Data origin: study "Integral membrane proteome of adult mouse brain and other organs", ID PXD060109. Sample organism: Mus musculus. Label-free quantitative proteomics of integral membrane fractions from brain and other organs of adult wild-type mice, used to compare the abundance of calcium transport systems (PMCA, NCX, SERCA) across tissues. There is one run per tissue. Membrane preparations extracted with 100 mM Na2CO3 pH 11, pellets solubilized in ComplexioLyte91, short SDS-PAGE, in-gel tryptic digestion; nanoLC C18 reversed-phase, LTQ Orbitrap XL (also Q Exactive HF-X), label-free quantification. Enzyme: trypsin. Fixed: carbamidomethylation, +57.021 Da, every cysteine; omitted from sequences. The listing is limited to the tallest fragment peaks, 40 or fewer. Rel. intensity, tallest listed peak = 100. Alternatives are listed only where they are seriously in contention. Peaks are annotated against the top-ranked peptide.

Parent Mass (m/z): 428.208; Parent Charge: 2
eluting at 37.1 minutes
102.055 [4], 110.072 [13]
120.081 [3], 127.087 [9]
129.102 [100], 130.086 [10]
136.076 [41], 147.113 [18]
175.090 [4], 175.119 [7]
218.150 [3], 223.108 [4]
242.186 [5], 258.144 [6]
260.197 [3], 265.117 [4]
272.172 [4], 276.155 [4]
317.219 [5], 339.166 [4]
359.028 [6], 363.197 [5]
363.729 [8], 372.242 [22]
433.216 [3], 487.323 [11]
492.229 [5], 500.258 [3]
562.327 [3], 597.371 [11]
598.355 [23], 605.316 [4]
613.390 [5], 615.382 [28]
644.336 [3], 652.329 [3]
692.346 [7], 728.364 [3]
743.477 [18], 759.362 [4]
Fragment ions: 147.113 [y1 +K]; 276.155 [y2 +E]; 492.229 [y4 +SE]; 605.316 [y5 +I]; 692.346 [y6 +S]; 129.102 [y1-18]; 130.086 [y1-17]; 258.144 [y2-18]; 223.108 [a2]; 102.055 [immonium E]; 136.076 [immonium Y]
What it could be: {"YSISEEK": "99%"}
Chemical formula: C37H58N8O15; Backbone bonds with an ion: 5 of 6; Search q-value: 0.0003; Source protein: Calcium uptake protein 3, mitochondrial (Micu3, Q9CTY5); Protein positions: 406-412; Organism: Mus musculus; Measured neutral mass: 854.401 Da